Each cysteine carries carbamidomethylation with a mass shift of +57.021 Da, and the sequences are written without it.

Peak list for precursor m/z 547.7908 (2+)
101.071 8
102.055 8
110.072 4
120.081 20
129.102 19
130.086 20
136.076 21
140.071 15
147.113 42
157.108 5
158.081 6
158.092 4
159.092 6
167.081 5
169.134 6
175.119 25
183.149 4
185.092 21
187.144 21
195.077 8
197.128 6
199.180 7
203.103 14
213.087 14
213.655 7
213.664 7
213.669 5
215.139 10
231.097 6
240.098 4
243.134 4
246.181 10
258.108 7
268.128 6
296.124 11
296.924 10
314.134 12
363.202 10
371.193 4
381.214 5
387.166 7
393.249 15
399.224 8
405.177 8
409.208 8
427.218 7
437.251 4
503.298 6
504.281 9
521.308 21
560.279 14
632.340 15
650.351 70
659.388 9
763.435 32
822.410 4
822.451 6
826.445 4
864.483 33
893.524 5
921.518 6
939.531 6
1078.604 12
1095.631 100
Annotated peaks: y1 +K = 147.113, y2 +V = 246.181, y3 +F = 393.249, y4 +Q = 521.308, y5 +E = 650.351, y6 +L = 763.435, y7 +T = 864.483, b2 +ET = 231.097, y1-H2O = 129.102, y1-NH3 = 130.086, y4-H2O = 503.298, y4-NH3 = 504.281, y5-H2O = 632.340, b2-H2O = 213.087, b3-H2O = 314.134, b4-H2O = 427.218, a1 = 102.055, a2 = 203.103, internal TL-CO = 187.144, internal TL-H2O = 197.128, internal TL = 215.139, internal EQ-H2O = 240.098, internal LE = 243.134, internal EQ = 258.108, internal LEQ = 371.193, internal EQF-H2O = 387.166, internal EQF = 405.177, imm Q = 101.071, imm F = 120.081
Sequences that fit:
* ETTLEQFVK, 0.99
Mass error: +1.4 ppm
Share of listed intensity explained: 54%
Cleavages seen: 7 of 8
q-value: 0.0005
Observed mass: 1093.567 Da

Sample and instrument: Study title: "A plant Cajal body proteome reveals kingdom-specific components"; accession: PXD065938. In terms of species, the sample is from Nicotiana benthamiana. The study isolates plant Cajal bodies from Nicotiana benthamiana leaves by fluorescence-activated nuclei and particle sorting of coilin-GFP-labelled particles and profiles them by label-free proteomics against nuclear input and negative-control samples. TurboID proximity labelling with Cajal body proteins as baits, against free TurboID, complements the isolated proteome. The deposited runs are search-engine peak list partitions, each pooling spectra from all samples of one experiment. Sample conditions: material: leaf; extract: streptavidin-enriched biotinylated proteins; treatment: biotin labelling; method: Q Exactive HF, top7; pooled peak list. The peptides come from proteins digested with trypsin. The software merged each recognised isotope cluster into one peak at charge 1.